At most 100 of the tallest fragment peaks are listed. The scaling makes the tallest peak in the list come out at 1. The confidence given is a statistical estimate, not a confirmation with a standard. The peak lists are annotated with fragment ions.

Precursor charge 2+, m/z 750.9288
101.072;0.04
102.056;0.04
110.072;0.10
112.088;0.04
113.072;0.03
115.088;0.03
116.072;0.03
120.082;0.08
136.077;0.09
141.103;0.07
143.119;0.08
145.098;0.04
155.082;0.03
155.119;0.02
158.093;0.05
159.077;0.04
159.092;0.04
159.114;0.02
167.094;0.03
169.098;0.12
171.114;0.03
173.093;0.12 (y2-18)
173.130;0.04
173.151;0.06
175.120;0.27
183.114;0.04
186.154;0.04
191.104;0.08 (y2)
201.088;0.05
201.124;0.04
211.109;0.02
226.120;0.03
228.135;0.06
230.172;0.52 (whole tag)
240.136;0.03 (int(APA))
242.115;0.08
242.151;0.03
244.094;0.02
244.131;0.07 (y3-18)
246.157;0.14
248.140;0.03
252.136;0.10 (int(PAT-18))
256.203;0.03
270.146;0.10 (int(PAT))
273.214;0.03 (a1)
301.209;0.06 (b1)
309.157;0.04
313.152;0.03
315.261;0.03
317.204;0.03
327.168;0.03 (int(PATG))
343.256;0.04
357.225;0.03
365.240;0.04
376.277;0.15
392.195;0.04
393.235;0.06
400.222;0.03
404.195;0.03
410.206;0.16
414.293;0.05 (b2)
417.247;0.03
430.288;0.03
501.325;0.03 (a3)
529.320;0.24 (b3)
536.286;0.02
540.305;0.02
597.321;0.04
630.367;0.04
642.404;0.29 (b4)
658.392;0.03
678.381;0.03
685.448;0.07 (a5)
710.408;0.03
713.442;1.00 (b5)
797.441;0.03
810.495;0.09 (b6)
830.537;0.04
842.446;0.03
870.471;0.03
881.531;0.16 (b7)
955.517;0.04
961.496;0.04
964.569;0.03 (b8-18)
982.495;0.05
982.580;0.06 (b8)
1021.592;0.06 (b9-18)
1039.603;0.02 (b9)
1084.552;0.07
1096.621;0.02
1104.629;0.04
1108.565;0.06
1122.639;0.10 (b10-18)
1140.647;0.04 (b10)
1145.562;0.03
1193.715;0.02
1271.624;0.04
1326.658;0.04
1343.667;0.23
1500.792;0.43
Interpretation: (tmt)-AIDLAPATGTVATA
Estimated probability: 0.99
Precursor mass error: +2.2 ppm
Share of listed intensity explained: 44%
Backbone bonds with an ion: 11 of 13
Protein match: NADH-quinone oxidoreductase (nuoG, Q0KCS4)
Protein positions: 775-788
Species: Cupriavidus necator
Neutral mass: 1499.843 Da
Order taken from the database: V11-A12, T13-A14

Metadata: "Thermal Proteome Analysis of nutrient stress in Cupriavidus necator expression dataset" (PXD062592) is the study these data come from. Species of origin: Cupriavidus necator H16. The sample: strain: H16; material: cells. Proteins were cut into peptides with trypsin. Spectra were acquired on Q Exactive. Fragments with a clear isotope pattern were recalculated as singly charged ions.